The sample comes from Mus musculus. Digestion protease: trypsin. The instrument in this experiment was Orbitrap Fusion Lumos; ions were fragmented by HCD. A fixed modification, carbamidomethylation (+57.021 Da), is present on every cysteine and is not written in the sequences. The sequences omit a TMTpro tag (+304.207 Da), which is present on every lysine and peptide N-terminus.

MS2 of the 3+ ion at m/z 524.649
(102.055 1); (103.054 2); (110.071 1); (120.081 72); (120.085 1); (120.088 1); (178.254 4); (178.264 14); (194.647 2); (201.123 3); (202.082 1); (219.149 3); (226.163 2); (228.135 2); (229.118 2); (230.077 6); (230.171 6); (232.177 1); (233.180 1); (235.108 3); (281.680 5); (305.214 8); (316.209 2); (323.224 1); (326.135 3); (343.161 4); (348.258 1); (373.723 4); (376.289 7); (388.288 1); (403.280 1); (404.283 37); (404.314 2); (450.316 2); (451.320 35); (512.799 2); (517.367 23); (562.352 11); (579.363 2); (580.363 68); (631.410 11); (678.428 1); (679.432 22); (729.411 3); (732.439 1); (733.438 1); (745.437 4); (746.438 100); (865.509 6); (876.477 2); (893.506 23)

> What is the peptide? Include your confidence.
VINDFVEK
Certainty: 0.99

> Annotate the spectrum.
E immonium 102.055 | F immonium 120.081 | internal VE-CO 201.123 | internal ND-CO 202.082 | y1++ 226.163 | internal IN 228.135 | internal VE 229.118 | internal ND 230.077 | y2-H2O++ 281.680 | cleaved tag 305.214 | internal IND 343.161 | a1 376.289 | b1 404.283 | y1 451.320 | b2 517.367 | y2-H2O 562.352 | y2 580.363 | b3 631.410 | y3 679.432 | b4-NH3 729.411 | b4 746.438 | a5 865.509 | b5-NH3 876.477 | b5 893.506

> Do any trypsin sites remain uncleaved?
No site was missed.

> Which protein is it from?
Alpha-1-antitrypsin 1-1 (Serpina1a, P07758), residues 174 to 181; number of other genes with the same peptide: 4.